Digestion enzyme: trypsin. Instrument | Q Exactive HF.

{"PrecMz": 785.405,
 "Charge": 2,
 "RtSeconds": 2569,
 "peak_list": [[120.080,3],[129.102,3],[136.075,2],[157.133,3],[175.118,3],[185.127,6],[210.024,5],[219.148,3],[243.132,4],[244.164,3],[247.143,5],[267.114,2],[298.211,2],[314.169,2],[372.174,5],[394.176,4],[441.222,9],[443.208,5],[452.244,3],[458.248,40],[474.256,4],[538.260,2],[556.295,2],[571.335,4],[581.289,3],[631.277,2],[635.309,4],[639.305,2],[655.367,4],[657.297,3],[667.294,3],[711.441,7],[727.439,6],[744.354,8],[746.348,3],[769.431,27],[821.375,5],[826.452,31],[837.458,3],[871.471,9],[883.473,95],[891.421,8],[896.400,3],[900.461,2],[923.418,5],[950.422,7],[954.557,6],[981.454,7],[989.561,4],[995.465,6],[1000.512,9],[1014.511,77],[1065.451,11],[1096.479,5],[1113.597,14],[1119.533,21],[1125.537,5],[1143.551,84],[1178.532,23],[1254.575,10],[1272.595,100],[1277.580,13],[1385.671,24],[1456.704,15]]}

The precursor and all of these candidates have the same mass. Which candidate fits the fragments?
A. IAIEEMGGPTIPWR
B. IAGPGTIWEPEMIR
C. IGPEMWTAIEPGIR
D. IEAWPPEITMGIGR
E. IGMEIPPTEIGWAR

Candidate A, IAIEEMGGPTIPWR.

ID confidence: 0.99
Fragment assignments: 157.133 a2, 175.118 y1, 185.127 b2, 243.132 internal IE, 298.211 b3, 314.169 internal AIE, 372.174 internal IEE, 441.222 y3-17, 443.208 internal AIEE, 458.248 y3, 556.295 b5, 571.335 y4, 744.354 b7, 769.431 y6, 826.452 y7, 883.473 y8, 981.454 b10-18, 1014.511 y9, 1125.537 y10-18, 1143.551 y10, 1254.575 y11-18, 1272.595 y11, 1385.671 y12, 1456.704 y13
Looks chimeric with: M(+15.99)FVLDEADEMLSR/2 at m/z 786.35, with 394.176 b3, 821.375 y7, 950.422 y8, 1065.451 y9, 1178.532 y10